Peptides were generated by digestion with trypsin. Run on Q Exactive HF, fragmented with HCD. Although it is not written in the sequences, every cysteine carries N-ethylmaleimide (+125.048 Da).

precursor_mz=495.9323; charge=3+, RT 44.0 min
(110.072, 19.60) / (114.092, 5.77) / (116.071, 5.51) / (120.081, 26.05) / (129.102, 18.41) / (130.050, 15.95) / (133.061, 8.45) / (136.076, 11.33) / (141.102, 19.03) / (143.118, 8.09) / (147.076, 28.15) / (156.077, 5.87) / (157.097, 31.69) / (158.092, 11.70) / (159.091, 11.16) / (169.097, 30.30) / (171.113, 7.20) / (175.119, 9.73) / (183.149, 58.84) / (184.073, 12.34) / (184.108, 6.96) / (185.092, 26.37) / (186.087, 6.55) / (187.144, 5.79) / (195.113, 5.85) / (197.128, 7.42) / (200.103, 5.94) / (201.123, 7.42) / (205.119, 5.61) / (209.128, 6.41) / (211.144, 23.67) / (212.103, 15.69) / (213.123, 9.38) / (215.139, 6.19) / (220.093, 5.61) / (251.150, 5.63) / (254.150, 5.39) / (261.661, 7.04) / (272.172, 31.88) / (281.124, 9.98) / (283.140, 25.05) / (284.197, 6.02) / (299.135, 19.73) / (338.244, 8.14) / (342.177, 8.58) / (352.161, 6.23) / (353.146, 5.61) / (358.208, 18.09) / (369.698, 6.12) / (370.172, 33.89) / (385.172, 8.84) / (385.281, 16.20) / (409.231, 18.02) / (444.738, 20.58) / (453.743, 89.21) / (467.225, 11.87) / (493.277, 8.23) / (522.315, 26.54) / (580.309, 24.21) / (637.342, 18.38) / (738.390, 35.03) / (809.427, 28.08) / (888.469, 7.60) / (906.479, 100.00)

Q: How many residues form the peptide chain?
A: Number of residues: 14.

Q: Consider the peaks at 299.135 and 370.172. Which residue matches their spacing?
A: Gap 71.037: alanine (A), residue mass 71.037.

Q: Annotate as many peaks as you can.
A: y8 (906.479); y8^2+ (453.743); int. PI-CO (183.149); y6 (738.390); b4 (370.172); y2 (272.172); a2 (157.097); int. AP (169.097); y7 (809.427); y4 (522.315); b2 (185.092); int. PNA (283.140); b6 (580.309); int. PI (211.144); y8-H2O^2+ (444.738); b3 (299.135); imm. H (110.072); int. AP-CO (141.102); y5 (637.342); y3 (409.231); int. PN (212.103); b5 (467.225); y1-NH3 (158.092); b3-H2O (281.124); y1 (175.119); int. PATD (385.172); a4 (342.177); int. PNAPI (493.277); y8-H2O (888.469); y4^2+ (261.661); int. PN-CO (184.108); int. NA (186.087); b4-H2O (352.161); y6^2+ (369.698); int. LH (251.150); b4-NH3 (353.146); y3^2+ (205.119)

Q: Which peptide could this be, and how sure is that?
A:
- SPNAPIPATDLHPR	very strong

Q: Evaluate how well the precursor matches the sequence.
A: The m/z calculates to 495.9318, so the error is +1.0 ppm.